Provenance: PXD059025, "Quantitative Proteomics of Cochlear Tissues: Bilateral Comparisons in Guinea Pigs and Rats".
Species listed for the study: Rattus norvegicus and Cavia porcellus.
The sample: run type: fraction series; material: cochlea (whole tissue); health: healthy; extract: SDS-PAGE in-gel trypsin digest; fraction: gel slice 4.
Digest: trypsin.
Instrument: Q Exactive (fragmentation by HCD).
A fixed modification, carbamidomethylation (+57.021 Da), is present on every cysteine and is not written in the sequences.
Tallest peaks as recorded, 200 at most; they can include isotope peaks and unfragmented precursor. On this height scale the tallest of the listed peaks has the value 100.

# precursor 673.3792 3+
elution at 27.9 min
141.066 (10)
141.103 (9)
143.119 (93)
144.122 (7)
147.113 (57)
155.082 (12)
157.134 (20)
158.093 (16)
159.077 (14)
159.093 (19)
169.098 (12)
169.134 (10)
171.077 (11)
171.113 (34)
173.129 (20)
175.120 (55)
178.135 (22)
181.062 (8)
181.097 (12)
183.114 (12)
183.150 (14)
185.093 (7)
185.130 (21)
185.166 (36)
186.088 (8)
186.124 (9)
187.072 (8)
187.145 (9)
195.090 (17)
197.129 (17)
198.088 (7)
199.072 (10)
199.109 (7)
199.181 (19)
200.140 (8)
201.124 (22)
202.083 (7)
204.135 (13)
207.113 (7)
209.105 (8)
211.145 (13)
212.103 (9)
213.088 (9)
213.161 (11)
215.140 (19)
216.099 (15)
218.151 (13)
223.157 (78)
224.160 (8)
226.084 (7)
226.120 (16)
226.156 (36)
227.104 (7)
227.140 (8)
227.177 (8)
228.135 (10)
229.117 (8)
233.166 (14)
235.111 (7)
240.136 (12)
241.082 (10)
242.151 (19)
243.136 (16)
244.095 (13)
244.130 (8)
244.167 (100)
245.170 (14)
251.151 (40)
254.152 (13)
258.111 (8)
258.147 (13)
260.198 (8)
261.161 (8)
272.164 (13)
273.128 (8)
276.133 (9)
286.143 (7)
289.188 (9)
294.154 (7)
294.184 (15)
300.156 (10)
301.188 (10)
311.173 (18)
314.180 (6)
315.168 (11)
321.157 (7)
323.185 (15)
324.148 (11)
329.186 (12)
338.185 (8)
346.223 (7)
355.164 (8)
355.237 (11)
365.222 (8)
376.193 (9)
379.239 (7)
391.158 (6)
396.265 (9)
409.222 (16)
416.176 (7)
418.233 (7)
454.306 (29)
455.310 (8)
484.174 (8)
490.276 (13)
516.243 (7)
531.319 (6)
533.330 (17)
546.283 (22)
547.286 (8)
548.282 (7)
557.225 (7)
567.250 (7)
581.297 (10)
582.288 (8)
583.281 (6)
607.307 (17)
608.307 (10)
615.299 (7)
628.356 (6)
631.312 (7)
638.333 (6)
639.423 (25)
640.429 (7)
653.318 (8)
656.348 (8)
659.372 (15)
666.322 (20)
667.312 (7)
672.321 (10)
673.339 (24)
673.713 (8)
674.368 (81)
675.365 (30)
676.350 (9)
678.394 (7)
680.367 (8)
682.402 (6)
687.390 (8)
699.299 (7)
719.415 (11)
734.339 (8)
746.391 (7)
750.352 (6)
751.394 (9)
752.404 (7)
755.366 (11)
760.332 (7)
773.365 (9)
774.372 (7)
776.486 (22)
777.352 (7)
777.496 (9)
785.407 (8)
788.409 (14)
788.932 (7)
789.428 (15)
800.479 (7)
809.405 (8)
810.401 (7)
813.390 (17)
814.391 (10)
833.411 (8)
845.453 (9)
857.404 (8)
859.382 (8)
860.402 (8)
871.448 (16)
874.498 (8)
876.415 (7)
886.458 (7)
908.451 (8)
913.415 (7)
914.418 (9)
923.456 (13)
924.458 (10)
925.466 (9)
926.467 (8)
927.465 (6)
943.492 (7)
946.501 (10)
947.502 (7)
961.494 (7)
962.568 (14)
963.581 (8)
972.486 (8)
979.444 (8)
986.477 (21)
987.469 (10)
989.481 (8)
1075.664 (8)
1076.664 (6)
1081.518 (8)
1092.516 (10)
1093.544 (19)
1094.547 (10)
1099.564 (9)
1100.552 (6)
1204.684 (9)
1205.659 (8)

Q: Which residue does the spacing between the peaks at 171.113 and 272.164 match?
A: The observed gap, 101.051, agrees with the residue mass of threonine (T), 101.048.

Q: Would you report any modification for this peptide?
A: None.

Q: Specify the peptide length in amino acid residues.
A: 18 residues long.

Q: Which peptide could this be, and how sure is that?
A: GITGIEDKELWHGKPLPK (prob. 99%)

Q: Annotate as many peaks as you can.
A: 143.119 is a2 | 144.122 is a2 M+1 | 147.113 is y1 | 159.093 is imm. W | 171.113 is b2 | 226.156 is y2-H2O | 227.140 is y2-NH3 | 244.167 is y2 | 245.170 is y2 M+1 | 254.152 is b3-H2O | 272.164 is b3 | 300.156 is int(GIE) | 301.188 is a4 | 311.173 is b4-H2O | 323.185 is int(HGK) | 329.186 is b4 | 396.265 is int(GKPL) | 454.306 is y4 | 455.310 is y4 M+1 | 639.423 is y6 | 640.429 is y6 M+1 | 776.486 is y7 | 777.496 is y7 M+1 | 788.932 is y13++ | 943.492 is b9 | 962.568 is y8 | 1075.664 is y9 | 1076.664 is y9 M+1 | 1204.684 is y10